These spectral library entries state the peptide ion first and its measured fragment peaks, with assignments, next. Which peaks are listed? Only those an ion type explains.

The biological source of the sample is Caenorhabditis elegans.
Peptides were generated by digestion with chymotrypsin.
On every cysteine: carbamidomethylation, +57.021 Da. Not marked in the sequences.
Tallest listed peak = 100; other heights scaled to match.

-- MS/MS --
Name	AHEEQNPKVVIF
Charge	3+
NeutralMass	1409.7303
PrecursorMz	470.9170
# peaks
166.086	100 <y1>,
181.108	9 <a2>,
209.103	75 <b2>,
338.146	29 <b3>,
424.293	8 <int(PKVV)>,
467.189	15 <b4>,
508.252	13 <b9-H2O^2+>,
595.248	17 <b5>,
692.266	14 <b6-NH3>,
709.292	84 <b6>,
806.343	11 <b7>,
917.412	9 <b8-NH3>,
934.434	8 <b8>,
1033.508	28 <b9>
Estimated probability: 99%